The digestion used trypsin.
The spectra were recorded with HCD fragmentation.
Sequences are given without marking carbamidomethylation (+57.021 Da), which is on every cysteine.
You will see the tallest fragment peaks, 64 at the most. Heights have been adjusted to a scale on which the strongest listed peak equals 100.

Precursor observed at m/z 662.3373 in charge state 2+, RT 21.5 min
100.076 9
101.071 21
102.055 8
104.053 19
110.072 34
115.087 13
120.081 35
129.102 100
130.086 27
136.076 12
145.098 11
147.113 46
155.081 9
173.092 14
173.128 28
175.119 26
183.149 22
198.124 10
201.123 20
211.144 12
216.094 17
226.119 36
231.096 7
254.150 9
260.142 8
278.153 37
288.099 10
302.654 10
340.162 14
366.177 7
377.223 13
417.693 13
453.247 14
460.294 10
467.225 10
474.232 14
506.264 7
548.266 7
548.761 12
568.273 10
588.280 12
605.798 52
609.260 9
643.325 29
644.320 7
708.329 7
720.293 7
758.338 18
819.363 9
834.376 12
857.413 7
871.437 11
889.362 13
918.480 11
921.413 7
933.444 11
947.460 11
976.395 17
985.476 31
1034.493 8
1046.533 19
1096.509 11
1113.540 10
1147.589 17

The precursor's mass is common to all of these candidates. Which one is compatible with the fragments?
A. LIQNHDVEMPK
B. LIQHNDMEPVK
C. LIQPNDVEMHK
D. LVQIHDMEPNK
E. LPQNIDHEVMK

Best fit: E
Tally of matched b and y ions: 2 for A, 2 for B, 4 for C, 2 for D and 14 for E.

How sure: very strong, 99%
Marked peaks: 101.071 [immonium Q]; 102.055 [immonium E]; 104.053 [immonium M]; 110.072 [immonium H]; 129.102 [y1-H2O]; 130.086 [y1-NH3]; 147.113 [y1]; 183.149 [a2]; 198.124 [internal-PQ-CO]; 211.144 [b2]; 226.119 [internal-PQ]; 260.142 [y2-H2O]; 278.153 [y2]; 340.162 [internal-PQN]; 366.177 [internal-IDH]; 377.223 [y3]; 453.247 [b4]; 474.232 [b8²⁺]; 506.264 [y4]; 548.266 [y9-H2O²⁺]; 548.761 [y9-NH3²⁺]; 568.273 [internal-PQNID]; 605.798 [y10²⁺]; 643.325 [y5]; 871.437 [y7]; 947.460 [b8]; 985.476 [y8]; 1046.533 [b9]; 1096.509 [y9-NH3]; 1113.540 [y9]